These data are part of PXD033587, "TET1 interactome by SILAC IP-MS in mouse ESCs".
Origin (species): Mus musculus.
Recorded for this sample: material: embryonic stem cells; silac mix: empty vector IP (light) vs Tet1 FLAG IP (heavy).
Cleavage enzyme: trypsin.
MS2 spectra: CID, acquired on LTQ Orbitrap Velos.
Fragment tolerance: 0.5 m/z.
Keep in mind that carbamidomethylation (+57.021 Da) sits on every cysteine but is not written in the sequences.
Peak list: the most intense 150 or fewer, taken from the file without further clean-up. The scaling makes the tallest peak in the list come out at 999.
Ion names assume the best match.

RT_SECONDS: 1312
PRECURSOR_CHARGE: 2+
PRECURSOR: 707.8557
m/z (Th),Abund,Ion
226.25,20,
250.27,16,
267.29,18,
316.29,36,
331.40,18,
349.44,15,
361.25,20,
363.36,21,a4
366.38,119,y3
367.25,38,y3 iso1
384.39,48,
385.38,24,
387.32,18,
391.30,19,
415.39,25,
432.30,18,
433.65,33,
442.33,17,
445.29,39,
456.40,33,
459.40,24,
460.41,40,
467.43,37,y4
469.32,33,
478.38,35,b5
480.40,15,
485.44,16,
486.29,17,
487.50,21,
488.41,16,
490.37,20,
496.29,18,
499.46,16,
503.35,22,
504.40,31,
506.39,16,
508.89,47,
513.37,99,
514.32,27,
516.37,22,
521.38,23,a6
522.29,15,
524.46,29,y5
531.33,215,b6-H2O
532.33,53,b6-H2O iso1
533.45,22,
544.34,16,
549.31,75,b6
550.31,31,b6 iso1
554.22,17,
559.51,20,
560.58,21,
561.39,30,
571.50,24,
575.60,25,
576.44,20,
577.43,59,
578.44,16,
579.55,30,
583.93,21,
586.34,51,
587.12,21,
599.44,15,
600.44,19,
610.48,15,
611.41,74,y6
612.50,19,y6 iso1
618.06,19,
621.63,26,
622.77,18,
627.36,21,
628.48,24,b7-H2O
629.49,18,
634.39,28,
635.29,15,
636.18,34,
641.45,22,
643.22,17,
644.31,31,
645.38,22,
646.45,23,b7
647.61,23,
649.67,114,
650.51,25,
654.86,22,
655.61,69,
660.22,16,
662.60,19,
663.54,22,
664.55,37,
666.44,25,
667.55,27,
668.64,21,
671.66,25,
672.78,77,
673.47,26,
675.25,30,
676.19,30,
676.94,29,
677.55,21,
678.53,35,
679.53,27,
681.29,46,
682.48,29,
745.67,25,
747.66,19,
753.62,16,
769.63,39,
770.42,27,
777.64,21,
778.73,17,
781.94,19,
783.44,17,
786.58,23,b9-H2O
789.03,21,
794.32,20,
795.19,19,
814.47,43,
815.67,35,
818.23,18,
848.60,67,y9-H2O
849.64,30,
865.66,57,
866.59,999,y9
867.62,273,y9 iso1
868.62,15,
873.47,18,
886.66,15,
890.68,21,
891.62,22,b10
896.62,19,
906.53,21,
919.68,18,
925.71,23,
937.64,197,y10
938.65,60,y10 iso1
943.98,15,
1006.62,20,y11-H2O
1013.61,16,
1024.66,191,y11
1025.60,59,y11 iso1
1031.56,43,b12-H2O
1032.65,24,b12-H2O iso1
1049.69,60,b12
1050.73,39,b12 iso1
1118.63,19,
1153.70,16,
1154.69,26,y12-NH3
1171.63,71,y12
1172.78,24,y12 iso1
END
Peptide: GSVFSAPSASGTPNK[Label:13C(6)15N(2)]
Estimated probability: 99%
Molecular formula: C54[13C]6H95N15[15N]2O22 | Mass error: -0.8 ppm | Cleavages seen: 9 of 14 | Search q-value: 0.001 | Source protein: Caldesmon 1 (Cald1, E9QA15) | Protein positions: 694-708 | Order taken from the database: G1-V3, S8-A9, P13-K15